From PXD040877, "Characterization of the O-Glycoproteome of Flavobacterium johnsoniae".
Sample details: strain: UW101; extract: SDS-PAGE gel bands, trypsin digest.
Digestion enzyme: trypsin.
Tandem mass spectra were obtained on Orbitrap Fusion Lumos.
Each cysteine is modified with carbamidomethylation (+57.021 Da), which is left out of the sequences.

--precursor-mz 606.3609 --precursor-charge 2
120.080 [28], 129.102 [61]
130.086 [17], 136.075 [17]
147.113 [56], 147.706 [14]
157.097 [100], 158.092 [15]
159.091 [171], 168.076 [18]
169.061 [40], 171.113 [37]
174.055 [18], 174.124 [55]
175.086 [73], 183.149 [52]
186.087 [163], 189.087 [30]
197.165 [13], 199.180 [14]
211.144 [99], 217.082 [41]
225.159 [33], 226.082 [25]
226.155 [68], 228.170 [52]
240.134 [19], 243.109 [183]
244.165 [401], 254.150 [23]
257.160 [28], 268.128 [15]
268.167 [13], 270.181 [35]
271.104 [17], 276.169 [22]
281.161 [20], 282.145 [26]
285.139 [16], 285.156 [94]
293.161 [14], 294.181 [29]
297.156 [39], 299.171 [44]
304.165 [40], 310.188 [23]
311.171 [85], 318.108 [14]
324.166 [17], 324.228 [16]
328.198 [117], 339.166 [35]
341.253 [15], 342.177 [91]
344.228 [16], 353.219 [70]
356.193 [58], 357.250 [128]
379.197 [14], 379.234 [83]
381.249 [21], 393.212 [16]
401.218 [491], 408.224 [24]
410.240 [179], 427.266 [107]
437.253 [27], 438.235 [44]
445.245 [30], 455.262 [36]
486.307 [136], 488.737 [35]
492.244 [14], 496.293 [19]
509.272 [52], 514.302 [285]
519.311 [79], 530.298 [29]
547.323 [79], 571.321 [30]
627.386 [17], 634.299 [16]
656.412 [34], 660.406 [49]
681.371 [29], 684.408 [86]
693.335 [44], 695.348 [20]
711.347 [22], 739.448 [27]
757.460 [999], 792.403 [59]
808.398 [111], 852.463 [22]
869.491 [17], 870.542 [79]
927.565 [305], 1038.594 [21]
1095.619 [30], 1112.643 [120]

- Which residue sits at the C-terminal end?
  Lysine [K].

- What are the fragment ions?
  a2 (129.10) | y1-NH3 (130.09) | y1 (147.11) | b2 (157.10) | internal GQ-CO (158.09) | immonium W (159.09) | internal GL (171.11) | internal LP-CO (183.15) | internal GQ (186.09) | internal LP (211.14) | y2-H2O (226.16) | internal GQG (243.11) | y2 (244.17) | a3 (257.16) | b3-NH3 (268.13) | internal GLP (268.17) | internal LW(+3.99)-CO (276.17) | b3 (285.16) | internal QGL (299.17) | internal LW(+3.99) (304.17) | b4-H2O (324.17) | internal LPL (324.23) | b4 (342.18) | internal GQGL (356.19) | y3 (357.25) | y6++ (379.23) | internal GLPL (381.25) | internal PLW(+3.99) (401.22) | y7-NH3++ (427.27) | b5-H2O (437.25) | b5-NH3 (438.24) | b5 (455.26) | internal LPLW(+3.99) (514.30) | y4-NH3 (530.30) | y4 (547.32) | y5 (660.41) | y6 (757.46) | y7 (870.54) | y8 (927.57) | y9-NH3 (1038.59) | y10-NH3 (1095.62) | y10 (1112.64)

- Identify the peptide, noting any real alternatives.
  VGQGLPLW(+3.99)LPK (90%)

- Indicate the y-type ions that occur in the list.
  y1, y2, y3, y4, y5, y6, y7, y8 and y10.

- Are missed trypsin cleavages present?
  No missed sites.

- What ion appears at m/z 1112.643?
  The annotation at m/z 1112.643 is y10, which stands for the last 10 residues (GQGLPLWLPK), charge 1+.

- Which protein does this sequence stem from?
  Threonine--tRNA ligase (thrS, A5FP01), residues 257 to 267.